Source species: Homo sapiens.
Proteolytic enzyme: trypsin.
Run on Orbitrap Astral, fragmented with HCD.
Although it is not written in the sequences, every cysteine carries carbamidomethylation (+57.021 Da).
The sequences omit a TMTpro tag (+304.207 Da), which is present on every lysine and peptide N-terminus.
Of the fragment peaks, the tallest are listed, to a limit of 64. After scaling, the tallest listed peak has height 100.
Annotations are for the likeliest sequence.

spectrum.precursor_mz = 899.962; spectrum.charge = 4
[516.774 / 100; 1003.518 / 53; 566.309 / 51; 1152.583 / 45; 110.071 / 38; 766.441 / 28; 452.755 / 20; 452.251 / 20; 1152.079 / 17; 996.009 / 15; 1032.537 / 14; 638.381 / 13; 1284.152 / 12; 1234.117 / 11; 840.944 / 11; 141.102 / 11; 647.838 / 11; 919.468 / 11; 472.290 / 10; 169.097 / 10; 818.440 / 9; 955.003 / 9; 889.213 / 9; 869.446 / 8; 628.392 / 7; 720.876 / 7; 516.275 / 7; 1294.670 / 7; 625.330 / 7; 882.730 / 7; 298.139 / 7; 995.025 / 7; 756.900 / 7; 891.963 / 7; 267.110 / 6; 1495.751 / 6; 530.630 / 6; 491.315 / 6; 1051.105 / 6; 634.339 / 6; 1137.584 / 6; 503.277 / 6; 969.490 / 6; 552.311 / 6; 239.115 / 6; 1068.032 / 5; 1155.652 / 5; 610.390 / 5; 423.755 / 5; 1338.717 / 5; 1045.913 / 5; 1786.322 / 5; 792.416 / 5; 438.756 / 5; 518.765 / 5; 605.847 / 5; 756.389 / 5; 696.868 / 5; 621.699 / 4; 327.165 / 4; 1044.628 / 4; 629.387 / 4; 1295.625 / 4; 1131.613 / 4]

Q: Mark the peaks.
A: 472.290 y4; 628.392 y5 +R; 720.876 y12(2+); 756.389 y13(2+) +A; 919.468 y17(2+); 955.003 y18(2+) +A; 1003.518 y19(2+) +P; 1068.032 y20(2+) +E; 1152.079 y22(2+) +PA; 491.315 b2 +VS; 638.381 b3 +F; 766.441 b4 +Q; 452.251 b5(2+) +H; 1032.537 b6 +E; 516.774 b6(2+); 1131.613 b7 +V; 566.309 b7(2+); 1294.670 b8 +Y; 647.838 b8(2+); 869.446 y7-NH3; 995.025 y19-NH3(2+); 610.390 a3; 141.102 internal PA-CO; 169.097 internal PA; 239.115 internal HE-CO; 267.110 internal HE; 298.139 internal PAE; 327.165 internal PATG; 110.071 H immonium; 452.755 b5(2+)+i; 1152.583 y22(2+)+i

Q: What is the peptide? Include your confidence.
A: VSFQHEVYPAEPATGPAAPSQELEERPLSR
Estimated probability: 99%